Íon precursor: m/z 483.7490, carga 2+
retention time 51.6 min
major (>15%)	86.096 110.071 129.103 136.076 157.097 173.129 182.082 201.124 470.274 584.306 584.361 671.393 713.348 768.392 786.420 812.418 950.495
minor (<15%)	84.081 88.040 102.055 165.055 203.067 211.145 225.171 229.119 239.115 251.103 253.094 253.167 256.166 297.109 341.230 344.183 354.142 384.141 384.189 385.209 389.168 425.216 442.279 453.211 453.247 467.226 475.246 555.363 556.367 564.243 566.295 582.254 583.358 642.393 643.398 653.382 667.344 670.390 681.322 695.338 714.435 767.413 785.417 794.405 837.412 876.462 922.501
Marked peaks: {"182.082": "y1 +Y", "297.109": "y2 +D", "384.141": "y3 +S", "341.230": "b3 +RLA", "470.274": "b4 +E", "583.358": "b5 +L", "670.390": "b6 +S", "785.417": "b7 +D", "253.167": "b2-17", "453.247": "b4-17", "767.413": "b7-18", "768.392": "b7-17", "442.279": "a4", "555.363": "a5", "642.393": "a6", "86.096": "imm L/I", "88.040": "imm D", "102.055": "imm E", "136.076": "imm Y"}
Rank 1: RLAELSDY (confidence 0.98)
Molecular formula: C42H67N11O15
Monoisotopic mass: 965.4818 Da
Matched intensity: 25%
Bond coverage: 5 of 7
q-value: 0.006
Protein's organism: Homo sapiens
Order taken from the database: R1-A3

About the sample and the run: Sample origin: Homo sapiens. The sample: run type: fraction series; strain: SK-N-MC expressing HLA-A*02:01; material: cells; health: Ewing sarcoma; treatment: untreated; extract: HLA class I peptides (bb7.2 immunoprecipitation); fraction: 8. The peptides went into the measurement without being digested by a protease. Spectrometer: Orbitrap Fusion.